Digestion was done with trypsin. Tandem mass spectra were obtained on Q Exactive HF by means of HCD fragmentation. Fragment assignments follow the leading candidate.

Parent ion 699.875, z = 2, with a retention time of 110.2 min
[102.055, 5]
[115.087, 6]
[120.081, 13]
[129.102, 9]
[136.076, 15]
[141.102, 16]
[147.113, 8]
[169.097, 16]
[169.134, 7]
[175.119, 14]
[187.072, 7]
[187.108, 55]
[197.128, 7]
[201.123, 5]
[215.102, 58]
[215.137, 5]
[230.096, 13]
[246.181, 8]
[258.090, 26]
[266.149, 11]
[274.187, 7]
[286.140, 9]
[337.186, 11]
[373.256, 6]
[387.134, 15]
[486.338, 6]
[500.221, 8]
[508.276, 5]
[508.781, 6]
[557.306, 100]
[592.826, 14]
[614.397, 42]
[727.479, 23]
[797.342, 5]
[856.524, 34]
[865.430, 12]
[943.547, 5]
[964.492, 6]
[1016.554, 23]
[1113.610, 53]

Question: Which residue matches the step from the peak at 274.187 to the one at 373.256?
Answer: Peak-to-peak difference 99.069; matches valine (V), residue mass 99.068.

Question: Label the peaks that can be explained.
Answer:
  175.12 y(1) +R
  274.19 y(2) +V
  373.26 y(3) +V
  486.34 y(4) +L
  614.40 y(6) +GA
  727.48 y(7) +L
  856.52 y(8) +E
  1016.55 y(9) +C[Carbamidomethyl]
  508.78 y(9)^2
  1113.61 y(10) +P
  557.31 y(10)^2
  592.83 y(11)^2 +A
  215.10 b(2) +DV
  286.14 b(3) +A
  187.11 a(2)
  141.10 internal AP-CO
  169.10 internal AP
  230.10 internal PC[Carbamidomethyl]-CO
  258.09 internal PC[Carbamidomethyl]
  387.13 internal PC[Carbamidomethyl]E
  102.06 Imm-E

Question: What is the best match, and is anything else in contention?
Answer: DVAPC[Carbamidomethyl]ELGALVVR
How sure: 0.99

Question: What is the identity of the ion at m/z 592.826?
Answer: The peak at m/z 592.826 is the ion y(11)^2, which here means the last 11 residues (APCELGALVVR), charge 2+.

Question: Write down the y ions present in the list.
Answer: y1, y2, y3, y4, y6, y7, y8, y9, y10 and y11.